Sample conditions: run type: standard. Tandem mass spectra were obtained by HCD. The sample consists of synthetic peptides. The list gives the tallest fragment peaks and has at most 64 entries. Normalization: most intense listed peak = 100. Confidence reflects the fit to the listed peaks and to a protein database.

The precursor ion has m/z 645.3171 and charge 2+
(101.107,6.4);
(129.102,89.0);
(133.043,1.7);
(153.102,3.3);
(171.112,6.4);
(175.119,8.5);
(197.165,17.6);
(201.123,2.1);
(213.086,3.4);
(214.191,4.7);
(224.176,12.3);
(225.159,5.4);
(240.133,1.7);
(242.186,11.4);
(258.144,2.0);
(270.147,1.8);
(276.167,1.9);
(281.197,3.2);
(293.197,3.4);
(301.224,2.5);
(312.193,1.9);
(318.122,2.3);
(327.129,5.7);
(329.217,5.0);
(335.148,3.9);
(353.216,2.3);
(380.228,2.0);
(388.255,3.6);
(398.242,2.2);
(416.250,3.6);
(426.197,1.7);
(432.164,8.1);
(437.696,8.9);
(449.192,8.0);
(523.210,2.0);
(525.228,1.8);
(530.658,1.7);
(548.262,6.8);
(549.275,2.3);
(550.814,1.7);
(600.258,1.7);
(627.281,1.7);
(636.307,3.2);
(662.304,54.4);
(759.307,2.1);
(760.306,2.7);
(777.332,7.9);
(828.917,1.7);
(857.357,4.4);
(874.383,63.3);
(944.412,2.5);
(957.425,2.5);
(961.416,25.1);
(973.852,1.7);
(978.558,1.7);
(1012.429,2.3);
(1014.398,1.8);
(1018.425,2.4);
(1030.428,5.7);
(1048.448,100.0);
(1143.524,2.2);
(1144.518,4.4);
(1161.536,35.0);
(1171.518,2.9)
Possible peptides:
1) KLSSPDNVNC(cam)R (very high, 99%)
Modified residues: carbamidomethylation on C10; Theoretical neutral mass: 1288.6194 Da; Explained intensity: 71%; Cleavages seen: 10 of 10
Peak annotations:
175.119	y1
335.148	y2
449.192	y3
548.262	y4
662.304	y5
777.332	y6
874.383	y7
437.696	y7 2+
961.416	y8
1048.448	y9
1161.536	y10
242.186	b2
329.217	b3
416.250	b4
318.122	y2-NH3
432.164	y3-NH3
760.306	y6-NH3
857.357	y7-NH3
1030.428	y9-H2O
1143.524	y10-H2O
224.176	b2-H2O
225.159	b2-NH3
312.193	b3-NH3
398.242	b4-H2O
101.107	a1
214.191	a2
301.224	a3
388.255	a4
636.307	precursor-H2O 2+
201.123	internal LS
213.086	internal PD
327.129	internal PDN
426.197	internal PDNV
133.043	imm. C(cam)